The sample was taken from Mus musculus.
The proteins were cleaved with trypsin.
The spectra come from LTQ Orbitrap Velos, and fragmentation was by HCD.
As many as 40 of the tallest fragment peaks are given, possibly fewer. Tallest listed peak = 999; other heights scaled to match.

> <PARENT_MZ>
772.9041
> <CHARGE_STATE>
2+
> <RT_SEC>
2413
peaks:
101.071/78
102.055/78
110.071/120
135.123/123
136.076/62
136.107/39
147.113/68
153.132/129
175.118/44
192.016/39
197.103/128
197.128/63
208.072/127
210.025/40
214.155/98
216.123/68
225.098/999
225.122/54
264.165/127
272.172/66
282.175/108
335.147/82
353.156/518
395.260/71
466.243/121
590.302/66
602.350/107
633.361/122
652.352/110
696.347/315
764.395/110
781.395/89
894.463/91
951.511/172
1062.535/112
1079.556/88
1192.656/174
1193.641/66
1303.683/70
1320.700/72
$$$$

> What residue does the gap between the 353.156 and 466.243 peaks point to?
The gap amounts to 113.087; the matching residue is leucine or isoleucine (L/I) at residue mass 113.084.

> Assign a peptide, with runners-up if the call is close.
SHQIQGLEEQIEK(+6.02)
Assignment confidence: firm
Lower-ranked matches: none found

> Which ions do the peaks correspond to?
  101.07 Imm-Q
  102.06 Imm-E
  110.07 Imm-H
  135.12 y1-H2O
  136.11 y1-NH3
  153.13 y1
  197.10 a2
  225.10 b2
  264.17 y2-H2O
  282.18 y2
  335.15 b3-H2O
  353.16 b3
  395.26 y3
  466.24 b4
  652.35 y5
  764.40 b7
  781.40 y6
  951.51 y8
  1062.54 y9-NH3
  1079.56 y9
  1192.66 y10
  1303.68 y11-NH3
  1320.70 y11

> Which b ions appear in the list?
b2, b3, b4 and b7.

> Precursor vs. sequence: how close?
The mass error is -0.1 ppm, as the calculated m/z is 772.9042.